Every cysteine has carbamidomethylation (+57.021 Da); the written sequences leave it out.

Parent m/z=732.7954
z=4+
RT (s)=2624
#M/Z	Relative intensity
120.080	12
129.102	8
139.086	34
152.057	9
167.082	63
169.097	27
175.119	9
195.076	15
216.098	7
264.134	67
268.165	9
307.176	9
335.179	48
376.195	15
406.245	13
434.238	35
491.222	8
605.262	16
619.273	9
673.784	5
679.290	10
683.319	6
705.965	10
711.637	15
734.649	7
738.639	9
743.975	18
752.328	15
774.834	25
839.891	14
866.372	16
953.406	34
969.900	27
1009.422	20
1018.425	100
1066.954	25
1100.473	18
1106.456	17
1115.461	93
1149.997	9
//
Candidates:
1) S[Phospho]PPAVPS[Phospho]PPSSTDHSSHFSNFNDNSR (high)
Chemical formula: C117H172N36O49P2 | Error: -0.8 ppm | Intensity explained: 65% | Cleavages seen: 13 of 25 | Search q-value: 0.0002 | Source protein: Probable helicase with zinc finger domain (HELZ, P42694) | Location: 1614-1639
Marked peaks: 1018.425 y18²⁺, 264.134 b3-H3PO4, 167.082 b2-H3PO4, 434.238 b5-H3PO4, 953.406 y8, 969.900 y17²⁺, 169.097 PA internal, 774.834 y13²⁺, 1066.954 y19²⁺, 1009.422 y18-H2O²⁺, 1100.473 y9, 605.262 y5, 866.372 y7, 752.328 y6, 376.195 y3, 711.637 y19³⁺, 120.080 imm. F, 679.290 y18³⁺, 1149.997 y21-H3PO4²⁺, 619.273 y10²⁺, 175.119 y1, 268.165 PAV internal, 491.222 y4

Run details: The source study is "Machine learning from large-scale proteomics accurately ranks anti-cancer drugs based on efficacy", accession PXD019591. The material is from Homo sapiens. Sample conditions: material: cancer cell line. Digestion was done with trypsin. Source instrument: Q Exactive Plus.